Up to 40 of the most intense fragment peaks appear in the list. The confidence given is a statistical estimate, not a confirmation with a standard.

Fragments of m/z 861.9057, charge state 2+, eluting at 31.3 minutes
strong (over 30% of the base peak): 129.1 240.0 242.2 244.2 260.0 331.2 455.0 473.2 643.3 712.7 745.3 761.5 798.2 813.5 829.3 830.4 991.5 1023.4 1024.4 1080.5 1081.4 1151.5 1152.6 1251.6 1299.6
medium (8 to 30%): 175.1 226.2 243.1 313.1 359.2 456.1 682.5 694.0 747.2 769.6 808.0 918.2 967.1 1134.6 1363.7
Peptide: SDGAAAVAGPGPEGPAGADR
Conf.: very likely, 90%
Mods: none
Precursor mass error: -0.0 ppm
Cleavages seen: 6 of 19
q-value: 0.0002
Stretches of unproven order: S1-G3, P10-R20
Fragment assignments: 175.1 is y1 or a2, 260.0 is b3, 313.1 is b4-H2O, 331.2 is b4, 473.2 is b6, 643.3 is y7 or b8, 1023.4 is y11, 1024.4 is y11 iso1, 1080.5 is y12, 1081.4 is y12 iso1, 1151.5 is y13, 1152.6 is y13 iso1

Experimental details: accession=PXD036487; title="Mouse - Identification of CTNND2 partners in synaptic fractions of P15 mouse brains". The biological source of the sample is Mus musculus. Conditions of this sample: strain: Swiss; material: brain synaptic membrane fraction; time: postnatal day 15. The sample was digested using trypsin. These are HCD spectra acquired on Orbitrap Fusion. Fragments were measured at unit resolution, so match them within 0.5 m/z.